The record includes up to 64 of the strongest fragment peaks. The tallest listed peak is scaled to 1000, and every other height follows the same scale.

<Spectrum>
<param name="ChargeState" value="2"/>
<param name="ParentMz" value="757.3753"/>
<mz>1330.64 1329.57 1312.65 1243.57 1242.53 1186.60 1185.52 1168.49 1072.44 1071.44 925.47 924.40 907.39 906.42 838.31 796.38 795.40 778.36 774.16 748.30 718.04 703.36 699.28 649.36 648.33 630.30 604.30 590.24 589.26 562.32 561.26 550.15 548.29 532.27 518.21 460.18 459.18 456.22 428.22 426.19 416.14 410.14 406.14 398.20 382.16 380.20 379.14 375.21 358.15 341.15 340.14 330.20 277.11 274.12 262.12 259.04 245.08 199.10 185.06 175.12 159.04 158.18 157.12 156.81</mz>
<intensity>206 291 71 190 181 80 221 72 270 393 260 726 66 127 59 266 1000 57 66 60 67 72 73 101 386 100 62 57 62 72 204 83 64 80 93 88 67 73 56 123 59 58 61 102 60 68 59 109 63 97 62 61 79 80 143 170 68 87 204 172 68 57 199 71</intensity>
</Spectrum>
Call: LASGNFEFSWLSR
Confidence: 0.99
Chemical formula: C70H100N18O20
Theoretical neutral mass: 1512.7361 Da
Precursor error: -0.1 ppm
Bond coverage: 11 of 12
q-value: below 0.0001
From protein: Cyclase/dehydrase (Tery_3955, Q10XP2)
Residues: 54-66
Taxon: Trichodesmium erythraeum
Observed mass: 1512.736 Da
Order not fixed by the main ion series: L1-A2
Fragment annotation: 175.12 -> y1+, 262.12 -> y2+, 375.21 -> y3+, 561.26 -> y4+, 648.33 -> y5+, 795.40 -> y6+, 398.20 -> y6++, 924.40 -> y7+, 1071.44 -> y8+, 1185.52 -> y9+, 1242.53 -> y10+, 1329.57 -> y11+, 185.06 -> b2+, 590.24 -> b6+, 245.08 -> y2-NH3+, 358.15 -> y3-NH3+, 630.30 -> y5-H2O+, 778.36 -> y6-NH3+, 906.42 -> y7-H2O+, 1168.49 -> y9-NH3+, 1312.65 -> y11-NH3+, 426.19 -> b5-NH3+, 157.12 -> a2+, 838.31 -> a8+, 748.30 -> p-H2O++, 159.04 -> W immonium, 649.36 -> y5+ M+1, 796.38 -> y6+ M+1, 925.47 -> y7+ M+1, 1072.44 -> y8+ M+1, 1186.60 -> y9+ M+1, 1330.64 -> y11+ M+1

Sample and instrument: The origin of the sample is Trichodesmium erythraeum IMS101. Recorded for this sample: strain: IMS101. Digestion enzyme: trypsin. The mass spectrometer was Orbitrap Fusion. Expect fragment mass errors of up to 0.5 m/z.